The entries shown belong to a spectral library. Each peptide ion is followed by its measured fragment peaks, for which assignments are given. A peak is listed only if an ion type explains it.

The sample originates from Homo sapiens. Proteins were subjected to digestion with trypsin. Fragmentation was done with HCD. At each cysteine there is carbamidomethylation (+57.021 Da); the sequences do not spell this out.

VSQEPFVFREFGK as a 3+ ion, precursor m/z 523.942
101.072 <24%> <imm(Q)>
102.056 <3%> <imm(E)>
120.081 <16%> <imm(F)>
129.102 <7%> <y1-H2O>
147.113 <6%> <y1>
159.113 <46%> <a2>
169.097 <4%> <b2-H2O>
187.108 <27%> <b2>
204.135 <6%> <y2>
216.098 <40%> <int SQ>
217.134 <7%> <int PF-CO>
230.114 <5%> <int QE-CO>
240.099 <5%> <int QE-H2O>
245.129 <6%> <int PF>
258.109 <12%> <int QE>
345.141 <6%> <int SQE>
351.204 <7%> <y3>
515.279 <5%> <y8++>
563.807 <100%> <y9++>
619.321 <43%> <y5-NH3>
628.327 <21%> <y10++>
636.345 <5%> <y5>
683.352 <14%> <y11-H2O++>
683.846 <67%> <b11++>
692.357 <15%> <y11++>
727.366 <6%> <y12-NH3++>
735.873 <82%> <y12++>
783.413 <27%> <y6>
882.483 <16%> <y7>
1029.545 <14%> <y8>
1109.589 <4%> <y9-NH3>
1126.608 <63%> <y9>
1255.647 <6%> <y10>
Est. probability: 0.99

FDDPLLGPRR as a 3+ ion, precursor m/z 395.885
120.081 <57%> <imm(F)>
175.120 <6%> <y1>
183.150 <4%> <int PL-CO>
211.145 <4%> <int PL>
235.108 <7%> <a2>
243.151 <1%> <y4++>
263.104 <4%> <b2>
299.695 <2%> <y5++>
326.172 <1%> <int DPL>
328.114 <1%> <int DDP>
356.237 <2%> <y6++>
378.131 <1%> <b3>
404.763 <100%> <y7++>
428.273 <1%> <y3>
462.276 <13%> <y8++>
468.269 <5%> <y4-NH3>
485.296 <4%> <y4>
510.786 <2%> <y9-H2O++>
511.285 <2%> <y9-H2O++ iso1>
519.790 <18%> <y9++>
581.356 <5%> <y5-NH3>
598.381 <3%> <y5>
634.406 <1%> <int PLLGPR>
694.439 <2%> <y6-NH3>
711.467 <1%> <y6>
Est. probability: 0.99

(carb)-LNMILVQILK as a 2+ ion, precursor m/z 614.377
101.071 <3%> <imm(Q)>
104.053 <6%> <imm(M)>
129.102 <57%> <a1>
130.086 <12%> <y1-NH3>
147.113 <25%> <y1>
157.097 <51%> <b1>
199.180 <7%> <int IL-CO>
200.140 <2%> <int VQ-CO>
217.137 <4%> <int MI-CO>
218.096 <7%> <int NM-CO>
227.175 <6%> <int IL>
228.134 <41%> <int VQ>
242.150 <4%> <int QI>
242.186 <3%> <y2-H2O>
245.131 <2%> <int MI>
246.090 <6%> <int NM>
254.112 <3%> <b2-NH3>
260.197 <15%> <y2>
271.140 <100%> <b2>
341.218 <21%> <int LVQ>
355.234 <2%> <int QIL>
359.175 <10%> <int NMI>
373.280 <11%> <y3>
374.185 <11%> <a3>
385.153 <6%> <b3-NH3>
402.180 <48%> <b3>
454.302 <18%> <int ILVQ>
472.259 <3%> <int NMIL>
483.331 <3%> <y4-H2O>
484.313 <6%> <y4-NH3>
498.237 <4%> <b4-NH3>
501.339 <20%> <y4>
515.264 <23%> <b4>
600.408 <32%> <y5>
628.347 <8%> <b5>
713.491 <87%> <y6>
727.412 <4%> <b6>
826.575 <56%> <y7>
957.616 <23%> <y8>
968.564 <2%> <b8>
1054.630 <2%> <y9-NH3>
1071.658 <21%> <y9>
Est. probability: 0.99

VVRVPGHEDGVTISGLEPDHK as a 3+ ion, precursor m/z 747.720
110.071 <53%> <imm(H)>
284.173 <61%> <y2>
437.756 <12%> <b8++>
454.315 <21%> <b4>
495.269 <37%> <b9++>
496.255 <69%> <y4>
498.269 <14%> <y9++>
523.771 <67%> <b10++>
573.316 <26%> <b11++>
614.836 <46%> <b12-H2O++>
738.379 <13%> <y6>
882.431 <100%> <y8>
1096.558 <84%> <y10>
Est. probability: 0.90